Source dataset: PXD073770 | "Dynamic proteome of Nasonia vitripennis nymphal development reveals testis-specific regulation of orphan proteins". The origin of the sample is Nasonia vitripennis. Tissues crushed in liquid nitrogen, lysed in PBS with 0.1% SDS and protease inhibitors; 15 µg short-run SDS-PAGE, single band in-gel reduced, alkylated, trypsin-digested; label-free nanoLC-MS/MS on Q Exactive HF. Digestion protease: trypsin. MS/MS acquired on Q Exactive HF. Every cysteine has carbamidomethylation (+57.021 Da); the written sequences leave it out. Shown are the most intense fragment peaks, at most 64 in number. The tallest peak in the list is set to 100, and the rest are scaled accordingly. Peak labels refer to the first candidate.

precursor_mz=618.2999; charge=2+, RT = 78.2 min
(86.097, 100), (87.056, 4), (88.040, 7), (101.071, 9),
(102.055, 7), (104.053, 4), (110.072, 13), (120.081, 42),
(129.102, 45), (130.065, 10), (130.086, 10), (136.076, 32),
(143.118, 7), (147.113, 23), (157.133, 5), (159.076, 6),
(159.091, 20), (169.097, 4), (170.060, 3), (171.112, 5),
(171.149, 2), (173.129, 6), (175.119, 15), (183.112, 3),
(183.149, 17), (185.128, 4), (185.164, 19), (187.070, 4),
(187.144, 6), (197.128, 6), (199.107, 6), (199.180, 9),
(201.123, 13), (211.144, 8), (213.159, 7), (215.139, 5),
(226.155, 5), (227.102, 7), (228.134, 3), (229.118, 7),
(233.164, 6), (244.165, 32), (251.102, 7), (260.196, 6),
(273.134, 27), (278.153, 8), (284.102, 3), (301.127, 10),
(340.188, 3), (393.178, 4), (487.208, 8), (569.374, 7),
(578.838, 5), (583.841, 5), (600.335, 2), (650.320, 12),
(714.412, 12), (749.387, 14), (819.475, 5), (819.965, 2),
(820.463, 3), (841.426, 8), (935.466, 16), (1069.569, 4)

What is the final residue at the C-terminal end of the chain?
Lysine, symbol K.

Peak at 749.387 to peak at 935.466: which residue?
Measured gap 186.079 versus residue mass 186.079: a match to tryptophan (W).

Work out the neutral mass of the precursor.
It is 1234.585 Da, since (m/z − 1.00728) × 2 gives that value.

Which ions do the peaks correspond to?
y1 +K 147.113
y2 +M 278.153
y3 +D 393.178
y6 +GSI 650.320
y7 +V 749.387
y8 +W 935.466
b2 +NW 301.127
b3 +W 487.208
y1-H2O 129.102
y1-NH3 130.086
b2-NH3 284.102
a1 87.056
a2 273.134
imm L/I 86.097
imm D 88.040
imm M 104.053
imm W 159.091

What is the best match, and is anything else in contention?
NWWVGSIDMK (0.99)

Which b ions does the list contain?
b2 and b3.

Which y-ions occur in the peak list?
y1, y2, y3, y6, y7 and y8.

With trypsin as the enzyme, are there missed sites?
None present.

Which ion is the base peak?
m/z 86.097 is labelled imm L/I, which refers to the immonium ion of leucine or isoleucine.